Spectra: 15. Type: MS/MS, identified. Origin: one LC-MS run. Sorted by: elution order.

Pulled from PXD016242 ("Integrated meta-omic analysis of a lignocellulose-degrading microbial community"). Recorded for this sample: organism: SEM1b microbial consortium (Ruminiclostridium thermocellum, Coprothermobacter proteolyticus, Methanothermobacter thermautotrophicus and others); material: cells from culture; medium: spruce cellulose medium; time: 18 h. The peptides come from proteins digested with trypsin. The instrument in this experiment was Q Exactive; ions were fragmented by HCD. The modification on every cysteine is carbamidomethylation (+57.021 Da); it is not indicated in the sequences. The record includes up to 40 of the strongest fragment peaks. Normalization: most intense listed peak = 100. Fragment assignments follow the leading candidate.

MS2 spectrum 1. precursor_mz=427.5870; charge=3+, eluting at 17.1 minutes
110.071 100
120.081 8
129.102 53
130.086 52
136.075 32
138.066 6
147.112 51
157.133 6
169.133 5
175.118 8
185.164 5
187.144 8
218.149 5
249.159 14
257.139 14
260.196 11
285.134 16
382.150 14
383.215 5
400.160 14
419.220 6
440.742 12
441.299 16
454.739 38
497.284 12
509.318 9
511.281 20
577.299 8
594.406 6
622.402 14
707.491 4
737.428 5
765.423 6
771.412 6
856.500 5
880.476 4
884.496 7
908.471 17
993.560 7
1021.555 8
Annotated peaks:
y(1) +K 147.11
y(2) +I 260.20
y(3)++ +I 187.14
y(8)++ 441.30
b(2) +HF 285.13
b(3) +D 400.16
b(7)++ 419.22
b(8) +A 908.47
b(8)++ 454.74
b(9) +I 1021.56
b(9)++ 511.28
y(1)-H2O 129.10
y(1)-NH3 130.09
b(3)-H2O 382.15
a(2) 257.14
a(8) 880.48
a(9) 993.56
immonium H 110.07
immonium F 120.08
ID: HFDLRPAAIIK [confident]
Error: -0.7 ppm
Intensity explained: 72%
Taxon: Tepidimicrobium xylanilyticum
Order not shown by the fragments: H1-F2, L4-A7

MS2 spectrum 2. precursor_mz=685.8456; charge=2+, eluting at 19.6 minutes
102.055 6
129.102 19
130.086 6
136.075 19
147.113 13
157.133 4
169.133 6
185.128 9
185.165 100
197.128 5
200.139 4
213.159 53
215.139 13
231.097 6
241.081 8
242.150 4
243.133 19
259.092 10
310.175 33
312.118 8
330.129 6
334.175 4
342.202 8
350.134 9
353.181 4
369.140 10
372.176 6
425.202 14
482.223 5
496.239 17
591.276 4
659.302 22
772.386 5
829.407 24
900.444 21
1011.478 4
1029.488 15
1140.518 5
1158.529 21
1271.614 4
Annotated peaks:
y(1) +K 147.11
y(2) +Y 310.18
y(3) +D 425.20
y(4) +A 496.24
y(5) +Y 659.30
y(6) +L 772.39
y(7) +G 829.41
y(8) +A 900.44
y(9) +E 1029.49
y(10) +E 1158.53
y(11) +L 1271.61
b(2) +VL 213.16
b(3) +E 342.20
y(1)-H2O 129.10
y(1)-NH3 130.09
y(9)-H2O 1011.48
y(10)-H2O 1140.52
a(2) 185.17
int LE-CO 215.14
int EE-CO 231.10
int EE-H2O 241.08
int AGL 242.15
int LE 243.13
int EE 259.09
int EEA-H2O 312.12
int EEA 330.13
int GLY 334.18
int YAD 350.13
int LEE 372.18
immonium E 102.06
immonium Y 136.08
ID: VLEEAGLYADYK [confident]
Error: +0.1 ppm
Intensity explained: 91%
Taxon: Thermoclostridium stercorarium
Order not shown by the fragments: none

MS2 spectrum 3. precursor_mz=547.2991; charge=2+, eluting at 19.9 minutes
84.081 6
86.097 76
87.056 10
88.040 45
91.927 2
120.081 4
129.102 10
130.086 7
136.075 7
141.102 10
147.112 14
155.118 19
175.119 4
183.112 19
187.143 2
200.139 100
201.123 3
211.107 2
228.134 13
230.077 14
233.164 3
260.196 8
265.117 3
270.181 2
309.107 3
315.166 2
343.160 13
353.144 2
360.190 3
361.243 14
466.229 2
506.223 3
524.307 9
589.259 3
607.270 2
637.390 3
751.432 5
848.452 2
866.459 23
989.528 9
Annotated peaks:
y(1) +K 147.11
y(2) +L 260.20
y(3) +T 361.24
y(6) +LYN 751.43
y(7) +D 866.46
b(2) +NL 228.13
b(3) +D 343.16
y(1)-H2O 129.10
y(1)-NH3 130.09
y(7)-H2O 848.45
b(2)-NH3 211.11
a(1) 87.06
a(2) 200.14
a(3) 315.17
int DLYN 506.22
immonium K-NH3 84.08
immonium L/I 86.10
immonium D 88.04
immonium Y 136.08
ID: NLDLYNTLK [fairly confident]
Error: +1.9 ppm
Intensity explained: 75%
Taxon: Tepidimicrobium xylanilyticum
Order not shown by the fragments: N1-L2, L4-N6

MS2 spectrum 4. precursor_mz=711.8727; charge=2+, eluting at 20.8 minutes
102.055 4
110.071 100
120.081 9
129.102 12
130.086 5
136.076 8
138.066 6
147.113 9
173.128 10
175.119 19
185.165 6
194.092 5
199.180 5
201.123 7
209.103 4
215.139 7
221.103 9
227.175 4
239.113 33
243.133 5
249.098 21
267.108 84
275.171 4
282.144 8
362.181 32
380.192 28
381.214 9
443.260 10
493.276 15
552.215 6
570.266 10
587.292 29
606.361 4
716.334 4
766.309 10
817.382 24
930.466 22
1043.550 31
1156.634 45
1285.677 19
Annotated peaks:
y(1) +R 175.12
y(4) +PWE 587.29
y(5) +E 716.33
y(6) +T 817.38
y(7) +I 930.47
y(8) +L 1043.55
y(9) +I 1156.63
y(10) +E 1285.68
b(2) +HE 267.11
b(3) +I 380.19
b(4) +L 493.28
b(5) +I 606.36
y(4)-NH3 570.27
b(2)-H2O 249.10
b(3)-H2O 362.18
a(2) 239.11
int IL-CO 199.18
int IT 215.14
int IL 227.18
int EI 243.13
immonium E 102.06
immonium H 110.07
ID: HEILITEPWER [confident]
Error: +0.4 ppm
Intensity explained: 80%
Taxon: Coprothermobacter proteolyticus
Order not shown by the fragments: P8-E10

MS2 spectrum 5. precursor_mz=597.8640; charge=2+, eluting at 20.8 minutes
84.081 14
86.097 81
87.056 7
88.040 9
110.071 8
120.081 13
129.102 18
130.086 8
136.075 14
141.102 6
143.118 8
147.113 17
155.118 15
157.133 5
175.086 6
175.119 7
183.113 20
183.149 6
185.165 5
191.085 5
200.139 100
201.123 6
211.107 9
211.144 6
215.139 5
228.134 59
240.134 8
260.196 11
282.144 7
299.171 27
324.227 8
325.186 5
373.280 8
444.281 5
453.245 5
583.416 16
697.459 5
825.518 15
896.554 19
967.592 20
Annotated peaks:
y(1) +K 147.11
y(2) +L 260.20
y(3) +I 373.28
y(5) +PI 583.42
y(6) +N 697.46
y(8) +GA 825.52
y(9) +A 896.55
y(10) +A 967.59
b(2) +NL 228.13
b(3) +A 299.17
y(1)-H2O 129.10
y(1)-NH3 130.09
b(2)-NH3 211.11
b(3)-NH3 282.14
a(1) 87.06
a(2) 200.14
int PI-CO 183.15
int PI 211.14
int PII 324.23
int NPI 325.19
immonium K-NH3 84.08
immonium L/I 86.10
ID: NLAAGANPIILK [confident]
Error: +0.2 ppm
Intensity explained: 76%
Taxon: Thermoclostridium stercorarium
Order not shown by the fragments: N1-L2, G5-A6, P8-I9

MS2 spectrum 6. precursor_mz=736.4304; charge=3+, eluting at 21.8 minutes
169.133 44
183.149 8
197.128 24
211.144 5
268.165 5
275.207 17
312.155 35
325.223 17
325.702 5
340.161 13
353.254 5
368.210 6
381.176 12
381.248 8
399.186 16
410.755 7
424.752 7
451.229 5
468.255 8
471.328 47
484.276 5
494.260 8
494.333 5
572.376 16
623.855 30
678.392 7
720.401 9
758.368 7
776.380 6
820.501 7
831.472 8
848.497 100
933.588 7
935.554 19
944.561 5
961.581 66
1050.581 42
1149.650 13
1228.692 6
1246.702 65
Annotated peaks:
y(2) +KK 275.21
y(4) +PV 471.33
y(5) +T 572.38
y(8) +SIY 935.55
y(9) +D 1050.58
y(10) +V 1149.65
y(11) +P 1246.70
y(11)++ 623.86
b(4) 468.26
b(6) +PI 678.39
b(7)++ +G 368.21
b(8) +I 848.50
b(8)++ 424.75
b(9) +I 961.58
y(11)-H2O 1228.69
b(4)-NH3 451.23
b(8)-NH3 831.47
b(9)-NH3 944.56
a(8) 820.50
a(9) 933.59
int PV-CO 169.13
int PI-CO 183.15
int PV 197.13
int PI 211.14
int PIG 268.17
int PVD 312.16
int PVK 325.22
int PNQ 340.16
int PIGI 381.25
int PVDS 399.19
int PIGII 494.33
ID: KPNQPIGIIPVDSIYTPVKK [confident]
Error: -1.4 ppm
Intensity explained: 91%
Taxon: Thermoclostridium stercorarium
Order not shown by the fragments: K1-Q4, P5-I6, S13-Y15, P17-V18

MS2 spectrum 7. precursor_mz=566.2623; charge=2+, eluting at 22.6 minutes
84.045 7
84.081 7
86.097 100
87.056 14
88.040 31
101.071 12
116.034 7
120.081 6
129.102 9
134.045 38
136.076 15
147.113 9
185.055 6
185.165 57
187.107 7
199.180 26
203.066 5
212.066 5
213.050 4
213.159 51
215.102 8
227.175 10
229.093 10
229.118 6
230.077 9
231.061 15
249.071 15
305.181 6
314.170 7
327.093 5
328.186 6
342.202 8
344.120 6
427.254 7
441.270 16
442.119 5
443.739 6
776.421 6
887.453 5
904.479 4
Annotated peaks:
y(1) +D 134.05
y(2) +D 249.07
b(2) +VL 213.16
b(4) +ID 441.27
y(1)-H2O 116.03
y(2)-H2O 231.06
a(2) 185.17
int DV-CO 187.11
int LI-CO 199.18
int DV 215.10
int LI 227.18
int NN 229.09
int ID 229.12
int ND 230.08
int IDV 328.19
int LID 342.20
int NND 344.12
immonium L/I 86.10
immonium N 87.06
immonium D 88.04
ID: VLIDVNNDDD [fairly confident]
Error: +0.8 ppm
Intensity explained: 76%
Taxon: Acetivibrio thermocellus
Order not shown by the fragments: V1-L2, I3-D4, V5-D8

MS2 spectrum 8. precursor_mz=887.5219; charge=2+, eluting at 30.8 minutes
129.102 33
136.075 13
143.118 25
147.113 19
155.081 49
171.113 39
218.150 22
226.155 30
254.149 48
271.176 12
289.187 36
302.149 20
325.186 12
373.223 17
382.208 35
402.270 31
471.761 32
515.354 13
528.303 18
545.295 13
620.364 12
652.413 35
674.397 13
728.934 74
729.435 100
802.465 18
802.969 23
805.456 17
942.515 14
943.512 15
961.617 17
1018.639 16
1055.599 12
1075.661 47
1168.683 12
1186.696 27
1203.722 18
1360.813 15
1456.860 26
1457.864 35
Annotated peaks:
y(1) +K 147.11
y(2) +A 218.15
y(3) +A 289.19
y(4) +I 402.27
y(5) +I 515.35
y(6) +H 652.41
y(9) +PLV 961.62
y(10) +G 1018.64
y(11) +G 1075.66
y(12) +Q 1203.72
y(15) +PGV 1456.86
y(15)++ 728.93
y(16)++ +F 802.47
b(2) +AV 171.11
y(1)-H2O 129.10
y(3)-H2O 271.18
y(12)-NH3 1186.70
b(17)-H2O++ 805.46
a(2) 143.12
int PG 155.08
int PGV 254.15
int FPG 302.15
int GGPL 325.19
int PGVQ 382.21
y(15)++ 13C 729.44
y(16)++ 13C 802.97
y(15) 13C 1457.86
ID: AVFPGVQGGPLVHIIAAK [confident]
Error: -0.5 ppm
Intensity explained: 80%
Taxon: Coprothermobacter proteolyticus
Order not shown by the fragments: A1-V2, P4-V6, P10-V12

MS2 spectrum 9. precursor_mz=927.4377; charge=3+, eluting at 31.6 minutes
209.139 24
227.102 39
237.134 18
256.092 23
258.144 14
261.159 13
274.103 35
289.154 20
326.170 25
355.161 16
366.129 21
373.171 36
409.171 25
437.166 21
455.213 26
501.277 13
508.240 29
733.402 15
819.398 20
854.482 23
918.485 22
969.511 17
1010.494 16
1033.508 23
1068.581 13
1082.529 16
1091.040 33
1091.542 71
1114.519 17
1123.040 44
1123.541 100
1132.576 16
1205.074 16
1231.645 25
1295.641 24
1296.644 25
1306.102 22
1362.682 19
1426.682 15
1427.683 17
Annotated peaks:
y(6) 733.40
y(8) +NA 918.49
y(9) +D 1033.51
y(10) +V 1132.58
y(11) +Y 1295.64
y(12) +M 1426.68
y(19)++ 1123.04
b(3) +VAS 258.14
b(4) +D 373.17
y(8)-CH4SO 854.48
y(9)-CH4SO 969.51
y(10)-CH4SO 1068.58
y(11)-CH4SO 1231.65
y(12)-CH4SO 1362.68
y(19)-CH4SO++ 1091.04
y(19)-NH3++ 1114.52
b(4)-H2O 355.16
int ASD-H2O 256.09
int ASD 274.10
int PEV 326.17
int SDY 366.13
int ASDY 437.17
int PEVE 455.21
y(19)-CH4SO++ 13C 1091.54
y(19)++ 13C 1123.54
y(11) 13C 1296.64
y(12) 13C 1427.68
ID: VASDYPEVELNHMYVDNAAM(ox)QLVR [fairly confident]
Error: -1.2 ppm
Intensity explained: 73%
Taxon: Acetivibrio thermocellus
Order not shown by the fragments: V1-S3, P6-H12, N17-A18, A19-R24

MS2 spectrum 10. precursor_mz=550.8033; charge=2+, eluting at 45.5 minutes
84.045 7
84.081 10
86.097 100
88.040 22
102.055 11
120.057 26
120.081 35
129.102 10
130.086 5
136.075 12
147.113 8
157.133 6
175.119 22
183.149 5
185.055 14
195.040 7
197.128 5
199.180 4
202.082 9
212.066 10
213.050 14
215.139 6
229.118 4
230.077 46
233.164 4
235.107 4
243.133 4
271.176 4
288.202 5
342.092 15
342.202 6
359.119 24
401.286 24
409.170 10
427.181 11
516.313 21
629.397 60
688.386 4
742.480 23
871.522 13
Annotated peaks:
y(1) +R 175.12
y(2) +L 288.20
y(3) +L 401.29
y(4) +D 516.31
y(5) +L 629.40
y(6) +I 742.48
y(7) +E 871.52
b(2) +DN 230.08
b(3) +E 359.12
y(2)-NH3 271.18
b(2)-H2O 212.07
b(2)-NH3 213.05
b(3)-NH3 342.09
a(1) 88.04
a(2) 202.08
int EI-CO 215.14
int LD 229.12
int EI 243.13
int ILD 342.20
immonium E-H2O 84.05
immonium L/I 86.10
immonium E 102.06
ID: DNEILDLLR [confident]
Error: +4.3 ppm
Intensity explained: 72%
Taxon: Methanothermobacter thermautotrophicus
Order not shown by the fragments: D1-N2

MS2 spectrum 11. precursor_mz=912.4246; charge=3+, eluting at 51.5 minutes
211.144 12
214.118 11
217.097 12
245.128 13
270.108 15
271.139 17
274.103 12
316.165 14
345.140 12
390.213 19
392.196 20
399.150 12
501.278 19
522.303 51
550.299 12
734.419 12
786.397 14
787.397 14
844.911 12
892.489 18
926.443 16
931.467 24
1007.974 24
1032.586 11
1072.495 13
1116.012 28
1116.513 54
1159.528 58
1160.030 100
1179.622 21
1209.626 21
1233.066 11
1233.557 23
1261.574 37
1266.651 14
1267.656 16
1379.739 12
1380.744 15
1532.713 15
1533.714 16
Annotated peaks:
y(4) 522.30
y(7) +FFD 931.47
y(13) 1532.71
y(14)++ +R 844.91
y(15)++ +Y 926.44
y(16)++ +Y 1007.97
y(17)++ +E 1072.50
y(18)++ +S 1116.01
y(19)++ +S 1159.53
y(20)++ +F 1233.07
y(21)++ +G 1261.57
b(3) +GGV 214.12
b(4) +G 271.14
y(10)-NH3 1233.56
y(18)++ 13C 1116.51
y(19)++ 13C 1160.03
y(13) 13C 1533.71
ID: GGVGFSSEYYRPGQGFDFFDSIFR [fairly confident]
Error: +2.5 ppm
Intensity explained: 60%
Taxon: Coprothermobacter proteolyticus
Order not shown by the fragments: G1-V3, P12-D17, F18-D20, S21-R24

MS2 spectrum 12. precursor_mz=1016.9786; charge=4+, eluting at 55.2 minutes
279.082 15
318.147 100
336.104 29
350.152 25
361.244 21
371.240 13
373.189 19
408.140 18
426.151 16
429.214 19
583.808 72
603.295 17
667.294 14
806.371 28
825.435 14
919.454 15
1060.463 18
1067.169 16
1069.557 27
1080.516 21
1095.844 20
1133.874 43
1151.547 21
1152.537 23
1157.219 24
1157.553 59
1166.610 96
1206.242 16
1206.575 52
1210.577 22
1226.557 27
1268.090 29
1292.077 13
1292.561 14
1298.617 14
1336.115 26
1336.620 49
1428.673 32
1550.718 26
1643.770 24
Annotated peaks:
y(3) +ITK 361.24
y(7) 825.44
y(9) +PF 1069.56
y(10) +P 1166.61
y(10)++ 583.81
y(22)++ 1336.12
y(28)+++ 1095.84
y(30)+++ +AL 1157.22
y(31)+++ +F 1206.24
b(3) +IGM(ox) 318.15
b(6) +MFA 667.29
b(6)-CH4SO 603.30
int GM(ox)M 336.10
int MFA 350.15
int M(ox)MF 426.15
int PPFS 429.21
y(30)+++ 13C 1157.55
y(31)+++ 13C 1206.58
y(22)++ 13C 1336.62
ID: IGM(ox)MFALSVDEALHDNFSDRDELFEPPFSTFEITK [fairly confident]; else IGMM(ox)FALSVDEALHDNFSDRDELFEPPFSTFEITK [doubtful]
Error: -0.2 ppm
Intensity explained: 61%
Taxon: Coprothermobacter proteolyticus
Order not shown by the fragments: I1-M3, S8-L13, H14-E25, P27-F28, S29-E32, I33-K35

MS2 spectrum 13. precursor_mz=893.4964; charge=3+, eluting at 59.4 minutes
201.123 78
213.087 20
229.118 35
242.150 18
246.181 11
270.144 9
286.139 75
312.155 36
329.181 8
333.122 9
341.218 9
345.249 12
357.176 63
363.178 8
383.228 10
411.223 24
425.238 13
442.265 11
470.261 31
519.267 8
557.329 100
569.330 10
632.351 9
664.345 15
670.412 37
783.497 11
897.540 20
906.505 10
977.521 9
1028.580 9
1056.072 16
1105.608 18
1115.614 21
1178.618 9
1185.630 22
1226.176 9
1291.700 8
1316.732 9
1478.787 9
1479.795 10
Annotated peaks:
y(2) +VK 246.18
y(3) +V 345.25
y(5) +PD 557.33
y(6) +L 670.41
y(7) +I 783.50
y(8) +N 897.54
y(9) +M 1028.58
y(10) +S 1115.61
y(13) +YTV 1478.79
y(18)++ 977.52
b(2) +DL 229.12
b(3) +G 286.14
b(4) +A 357.18
b(5) +L 470.26
b(6) +V 569.33
y(4)-H2O 442.27
a(2) 201.12
a(4) 329.18
int PD 213.09
int LGA 242.15
int PDV 312.16
int SMN 333.12
int NIL 341.22
int GPHA 363.18
int PDVV 411.22
int LPDV 425.24
y(13) 13C 1479.80
ID: DLGALVGVGPHALYTVSMNILPDVVK [fairly confident]
Error: +6.0 ppm
Intensity explained: 82%
Taxon: Coprothermobacter proteolyticus
Order not shown by the fragments: D1-L2, G7-V8, G9-L13, Y14-V16, P22-D23, V25-K26

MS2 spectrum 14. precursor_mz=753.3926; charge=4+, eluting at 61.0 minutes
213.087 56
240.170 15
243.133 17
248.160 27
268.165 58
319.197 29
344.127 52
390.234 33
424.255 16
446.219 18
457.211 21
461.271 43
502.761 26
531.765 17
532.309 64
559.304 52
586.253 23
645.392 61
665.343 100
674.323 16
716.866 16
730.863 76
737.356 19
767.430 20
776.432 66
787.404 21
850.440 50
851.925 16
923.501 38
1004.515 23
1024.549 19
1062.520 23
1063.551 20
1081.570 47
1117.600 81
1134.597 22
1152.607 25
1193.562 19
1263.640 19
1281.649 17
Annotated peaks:
y(2) +TK 248.16
y(3) +A 319.20
y(4) +A 390.23
y(5) +A 461.27
y(6) +A 532.31
y(7) +I 645.39
y(8) +M 776.43
y(9) +F 923.50
y(10) +T 1024.55
y(11) +G 1081.57
y(12) +A 1152.61
y(13) +E 1281.65
b(5) 424.26
y(11)-H2O 1063.55
y(12)-H2O 1134.60
y(13)-H2O 1263.64
int PGL 268.17
int PDM 344.13
int IPDM 457.21
int PDMIE 586.25
ID: GVPGLPGGTSHSIIPDMIEAGTFMIAAAATK [fairly confident]
Error: +3.6 ppm
Intensity explained: 51%
Taxon: Acetivibrio thermocellus
Order not shown by the fragments: G1-L5, P6-I18, T30-K31

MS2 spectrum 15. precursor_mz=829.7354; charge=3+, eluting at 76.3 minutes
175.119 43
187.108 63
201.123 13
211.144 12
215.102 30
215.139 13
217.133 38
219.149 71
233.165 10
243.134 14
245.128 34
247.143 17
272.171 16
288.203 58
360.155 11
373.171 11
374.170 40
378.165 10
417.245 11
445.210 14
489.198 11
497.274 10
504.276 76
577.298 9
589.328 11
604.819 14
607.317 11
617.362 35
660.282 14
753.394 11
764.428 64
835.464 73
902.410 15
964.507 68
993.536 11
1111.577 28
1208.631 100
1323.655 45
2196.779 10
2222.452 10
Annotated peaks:
y(1) +R 175.12
y(2) +I 288.20
y(3) +E 417.25
y(4) +S 504.28
y(5) +L 617.36
y(6) +F 764.43
y(7) +A 835.46
y(8) +E 964.51
y(9) +F 1111.58
y(10) +P 1208.63
y(10)++ 604.82
y(11) +D 1323.66
b(2) +DV 215.10
b(7) 660.28
b(9) +LE 902.41
a(2) 187.11
int LS 201.12
int LE-CO 215.14
int PF-CO 217.13
int LE 243.13
int PF 245.13
int DPF 360.16
int PFE 374.17
int YVD 378.17
int PFEA 445.21
int DPFE 489.20
ID: DVGETSALEYVDPFEAFLSEIR [confident]
Error: -0.4 ppm
Intensity explained: 81%
Taxon: Thermoclostridium stercorarium
Order not shown by the fragments: D1-V2, G3-A7, L8-E9, Y10-V11